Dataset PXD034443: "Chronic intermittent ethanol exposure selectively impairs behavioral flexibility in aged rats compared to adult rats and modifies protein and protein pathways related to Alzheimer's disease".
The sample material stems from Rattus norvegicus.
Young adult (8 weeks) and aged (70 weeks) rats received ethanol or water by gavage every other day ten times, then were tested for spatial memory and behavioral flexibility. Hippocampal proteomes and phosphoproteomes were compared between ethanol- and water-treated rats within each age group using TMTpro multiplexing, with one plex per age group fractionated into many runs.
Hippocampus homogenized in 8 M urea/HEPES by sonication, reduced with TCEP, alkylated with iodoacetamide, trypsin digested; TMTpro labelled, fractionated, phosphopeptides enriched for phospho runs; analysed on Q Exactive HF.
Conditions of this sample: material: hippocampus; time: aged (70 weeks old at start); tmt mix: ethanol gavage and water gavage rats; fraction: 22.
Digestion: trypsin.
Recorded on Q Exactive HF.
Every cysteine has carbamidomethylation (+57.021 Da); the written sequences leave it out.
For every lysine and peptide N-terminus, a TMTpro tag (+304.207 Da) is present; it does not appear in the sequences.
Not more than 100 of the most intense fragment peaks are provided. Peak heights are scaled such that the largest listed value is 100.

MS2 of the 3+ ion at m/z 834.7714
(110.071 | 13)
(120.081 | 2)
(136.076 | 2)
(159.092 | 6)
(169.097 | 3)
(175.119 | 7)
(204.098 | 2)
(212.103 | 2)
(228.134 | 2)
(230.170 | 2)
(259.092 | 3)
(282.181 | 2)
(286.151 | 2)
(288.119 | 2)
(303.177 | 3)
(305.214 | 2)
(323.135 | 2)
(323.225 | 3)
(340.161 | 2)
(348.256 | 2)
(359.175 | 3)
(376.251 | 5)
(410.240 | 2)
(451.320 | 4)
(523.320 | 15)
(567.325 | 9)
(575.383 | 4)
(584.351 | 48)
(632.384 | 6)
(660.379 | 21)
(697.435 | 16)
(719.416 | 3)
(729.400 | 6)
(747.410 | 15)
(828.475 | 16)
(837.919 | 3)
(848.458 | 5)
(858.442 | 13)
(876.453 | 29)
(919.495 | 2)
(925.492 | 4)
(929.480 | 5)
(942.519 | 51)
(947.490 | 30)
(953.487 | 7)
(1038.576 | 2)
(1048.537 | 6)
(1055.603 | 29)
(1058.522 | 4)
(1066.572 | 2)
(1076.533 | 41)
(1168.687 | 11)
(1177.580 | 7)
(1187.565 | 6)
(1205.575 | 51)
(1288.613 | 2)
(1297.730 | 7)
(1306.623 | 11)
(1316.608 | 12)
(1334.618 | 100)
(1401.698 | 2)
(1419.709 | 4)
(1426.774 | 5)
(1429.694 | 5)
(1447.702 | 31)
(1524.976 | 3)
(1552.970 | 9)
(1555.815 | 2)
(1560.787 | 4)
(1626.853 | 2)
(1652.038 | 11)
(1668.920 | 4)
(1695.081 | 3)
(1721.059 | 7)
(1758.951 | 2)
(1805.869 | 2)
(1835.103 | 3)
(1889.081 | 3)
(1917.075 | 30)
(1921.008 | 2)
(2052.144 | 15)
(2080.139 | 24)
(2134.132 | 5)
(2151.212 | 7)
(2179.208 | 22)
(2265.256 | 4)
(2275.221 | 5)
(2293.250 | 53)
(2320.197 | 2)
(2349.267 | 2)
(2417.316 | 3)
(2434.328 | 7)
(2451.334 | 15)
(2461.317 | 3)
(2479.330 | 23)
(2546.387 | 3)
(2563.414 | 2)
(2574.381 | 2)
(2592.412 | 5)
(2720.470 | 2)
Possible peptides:
  AFHSEAEEELINMIPAIQR (confidence 0.99)
Theoretical neutral mass: 2501.2909 Da | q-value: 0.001 | Taxon: Rattus norvegicus | Precursor neutral mass: 2501.292 Da | Termini: one end was not made by the enzyme | Residues the ladder does not order: P15-I17
Peak identities:
- 175.119: y1
- 303.177: y2
- 584.351: y5
- 697.435: y6
- 828.475: y7
- 942.519: y8
- 1055.603: y9
- 1168.687: y10
- 1297.730: y11
- 1426.774: y12
- 1555.815: y13
- 1626.853: y14
- 376.251: b1
- 523.320: b2
- 660.379: b3
- 747.410: b4
- 876.453: b5
- 947.490: b6
- 1076.533: b7
- 1205.575: b8
- 1334.618: b9
- 1447.702: b10
- 1560.787: b11
- 837.919: b12²⁺
- 1805.869: b13
- 286.151: y2-NH3
- 567.325: y5-NH3
- 925.492: y8-NH3
- 1038.576: y9-NH3
- 729.400: b4-H2O
- 858.442: b5-H2O
- 929.480: b6-H2O
- 1058.522: b7-H2O
- 1187.565: b8-H2O
- 1316.608: b9-H2O
- 1429.694: b10-H2O
- 348.256: a1
- 632.384: a3
- 719.416: a4
- 848.458: a5
- 919.495: a6
- 1048.537: a7
- 1177.580: a8
- 1306.623: a9
- 1419.709: a10
- 169.097: PA internal
- 228.134: IN internal
- 259.092: EE internal
- 282.181: IPA internal
- 288.119: SEA internal
- 359.175: INM internal
- 410.240: PAIQ internal
- 110.071: imm H
- 120.081: imm F
- 305.214: intact tag